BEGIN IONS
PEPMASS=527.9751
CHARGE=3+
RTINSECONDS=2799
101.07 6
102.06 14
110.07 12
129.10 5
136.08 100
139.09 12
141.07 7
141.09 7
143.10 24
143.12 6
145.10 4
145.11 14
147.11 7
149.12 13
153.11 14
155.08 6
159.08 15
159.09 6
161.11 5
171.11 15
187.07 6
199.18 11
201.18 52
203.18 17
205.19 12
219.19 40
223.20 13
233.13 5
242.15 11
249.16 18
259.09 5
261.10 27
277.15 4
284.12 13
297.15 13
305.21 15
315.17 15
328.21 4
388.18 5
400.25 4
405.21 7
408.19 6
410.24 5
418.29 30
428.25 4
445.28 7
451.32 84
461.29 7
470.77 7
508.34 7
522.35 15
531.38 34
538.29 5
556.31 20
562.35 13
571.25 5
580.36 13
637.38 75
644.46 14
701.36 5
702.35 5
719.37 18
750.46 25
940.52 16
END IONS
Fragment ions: 451.32: y1; 580.36: y2; 637.38: y3; 750.46: y4; 171.11: b2; 315.17: b4; 428.25: b5; 556.31: b6; 719.37: b7; 562.35: y2-H2O; 297.15: b4-H2O; 410.24: b5-H2O; 538.29: b6-H2O; 701.36: b7-H2O; 702.35: b7-NH3; 143.12: a2; 400.25: a5; 159.08: int(GE-CO); 187.07: int(GE); 242.15: int(LQ); 249.16: int(YI-CO); 277.15: int(YI); 405.21: int(LQY); 101.07: Imm-Q; 102.06: Imm-E; 136.08: Imm-Y; 305.21: intact tag
Candidates: {"LGGSLQYILGEK[+304.2054]": "99%"}
Mass error: -2.9 ppm
Matched intensity: 52%
Backbone bonds with an ion: 9 of 11
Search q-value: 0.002
From protein: Complement C3 (Q6UAQ6)
Measured neutral mass: 1580.903 Da

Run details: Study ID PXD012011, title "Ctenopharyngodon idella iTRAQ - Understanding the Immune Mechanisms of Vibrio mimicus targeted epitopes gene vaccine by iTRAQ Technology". Species: Ctenopharyngodon idella. Enzyme: trypsin. Recorded on Q Exactive.